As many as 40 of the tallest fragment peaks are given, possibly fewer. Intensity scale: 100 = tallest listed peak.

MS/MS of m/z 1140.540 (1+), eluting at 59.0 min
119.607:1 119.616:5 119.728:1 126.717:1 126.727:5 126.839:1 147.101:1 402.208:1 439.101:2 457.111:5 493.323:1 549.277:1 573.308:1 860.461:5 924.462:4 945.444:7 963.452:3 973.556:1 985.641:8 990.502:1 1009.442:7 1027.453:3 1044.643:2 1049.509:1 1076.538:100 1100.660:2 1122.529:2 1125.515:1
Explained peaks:
y7: 924.46
b8: 1009.44
y7-64: 860.46
b8-64: 945.44
p-64: 1076.54
p-18: 1122.53
Ranking:
1. SEM(ox)RFVQDL | 90%
Modified residues: oxidation on M3
Bonds covered: 2 of 8
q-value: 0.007
Observed mass: 1139.533 Da
Order not shown by the fragments: S1-E2, M3-D8

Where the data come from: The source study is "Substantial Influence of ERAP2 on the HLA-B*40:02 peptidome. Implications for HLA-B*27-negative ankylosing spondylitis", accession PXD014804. Sample from Homo sapiens. Recorded for this sample: strain: HMy2.C1R transfected with HLA-B*40:02; material: B lymphoblastoid cells; extract: HLA class I-bound peptides (W6/32 immunoaffinity, acid elution). Digestion: none; peptides measured without protease treatment. The measurements used Q Exactive as the mass spectrometer and HCD for fragmentation.